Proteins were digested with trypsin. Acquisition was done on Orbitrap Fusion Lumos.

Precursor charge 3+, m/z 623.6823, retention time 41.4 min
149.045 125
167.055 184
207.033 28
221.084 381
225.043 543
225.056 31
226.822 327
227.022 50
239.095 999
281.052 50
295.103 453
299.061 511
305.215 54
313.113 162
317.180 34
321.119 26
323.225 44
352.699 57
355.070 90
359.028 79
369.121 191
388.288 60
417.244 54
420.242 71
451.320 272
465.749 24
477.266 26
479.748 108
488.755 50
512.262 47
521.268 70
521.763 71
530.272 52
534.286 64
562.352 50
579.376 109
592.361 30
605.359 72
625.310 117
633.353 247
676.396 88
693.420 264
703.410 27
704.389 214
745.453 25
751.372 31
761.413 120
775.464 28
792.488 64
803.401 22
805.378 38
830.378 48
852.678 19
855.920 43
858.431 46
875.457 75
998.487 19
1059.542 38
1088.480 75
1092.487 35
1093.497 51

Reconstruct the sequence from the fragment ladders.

For the precursor at m/z 623.6823 in charge state 3+, the neutral mass is 1868.025 Da.

The y ladder begins at 19.018 (water plus a proton) and is read from the C-terminus:
y1 451.320: +432.302 = K(+304.21)
y2 579.376: +128.056 = Q
y3 693.420: +114.044 = N
y4 792.488: +99.068 = V
Difference between MH+ and the last y ion: 1076.54 = an open gap

b ladder (N-terminus first), start = proton (1.007):
b1 420.242: +419.235 = maybe D, after taking off the terminal +304.21
b2 477.266: +57.024 = G
b3 534.286: +57.020 = G
b4 633.353: +99.067 = V
b5 704.389: +71.036 = A
b6 761.413: +57.024 = G
b7 875.457: +114.044 = N

Across the two ladders, b 875.457 to the complement of y 792.488: 202.09 = a mass that would fit A + M, or C + V, or T + T

Partial sequence: {419.235}GGVAGN{202.09}VNQK(tmtpro).

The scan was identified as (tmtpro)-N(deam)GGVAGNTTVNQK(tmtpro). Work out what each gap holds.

(tmtpro)-N(deam) weighs 419.234, for the gap of 419.235.
TT weighs 202.095, for the gap of 202.09.
Whole peptide: calculated 1868.025 Da, measured 1868.025.

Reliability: 0.99
Annotated peaks: 305.22 intact tag; 420.24 b1; 451.32 y1; 477.27 b2; 534.29 b3; 562.35 y2-NH3; 579.38 y2; 605.36 a4; 633.35 b4; 676.40 y3-NH3; 693.42 y3; 704.39 b5; 761.41 b6; 775.46 y4-NH3; 792.49 y4; 858.43 b7-NH3; 875.46 b7; 1059.54 b9-H2O